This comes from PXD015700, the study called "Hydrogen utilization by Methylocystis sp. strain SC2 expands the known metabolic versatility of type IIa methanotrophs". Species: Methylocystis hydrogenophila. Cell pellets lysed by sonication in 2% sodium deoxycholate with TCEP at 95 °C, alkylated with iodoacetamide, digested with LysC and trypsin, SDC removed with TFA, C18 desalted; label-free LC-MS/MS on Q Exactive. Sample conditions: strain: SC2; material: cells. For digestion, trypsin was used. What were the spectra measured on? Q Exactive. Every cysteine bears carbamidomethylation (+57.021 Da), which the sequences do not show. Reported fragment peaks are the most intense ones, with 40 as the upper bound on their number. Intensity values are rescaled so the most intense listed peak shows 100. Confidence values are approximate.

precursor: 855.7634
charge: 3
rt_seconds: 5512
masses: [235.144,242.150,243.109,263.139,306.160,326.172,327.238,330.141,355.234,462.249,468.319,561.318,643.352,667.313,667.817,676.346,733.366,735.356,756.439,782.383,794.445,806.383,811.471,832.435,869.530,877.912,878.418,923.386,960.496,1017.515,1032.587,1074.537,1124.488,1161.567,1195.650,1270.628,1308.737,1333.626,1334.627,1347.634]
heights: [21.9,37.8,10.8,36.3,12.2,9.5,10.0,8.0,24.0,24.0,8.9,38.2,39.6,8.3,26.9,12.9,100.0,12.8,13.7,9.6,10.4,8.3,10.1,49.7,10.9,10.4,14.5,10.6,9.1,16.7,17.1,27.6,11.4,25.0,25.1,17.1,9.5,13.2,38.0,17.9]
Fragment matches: 733.366 [y7], 832.435 [y8], 561.318 [y5], 242.150 [b3], 1074.537 [y11], 1161.567 [y12], 355.234 [b4], 462.249 [y4], 1347.634 [y14], 1017.515 [y10], 878.418 [y17++ M+1], 676.346 [y6], 306.160 [y2], 243.109 [int NQ], 794.445 [b8-NH3], 877.912 [y17++], 811.471 [b8], 327.238 [a4], 960.496 [y9], 468.319 [b5], 330.141 [int SGGQ]
Candidates:
* GALILNQTPFYGESGGQVGDVGVMR: 99%
Formula: C112H177N31O36S; Monoisotopic mass: 2564.2693 Da; Bonds covered: 15 of 24; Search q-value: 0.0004; Protein: Alanine--tRNA ligase (alaS, A0A3G8M7W0)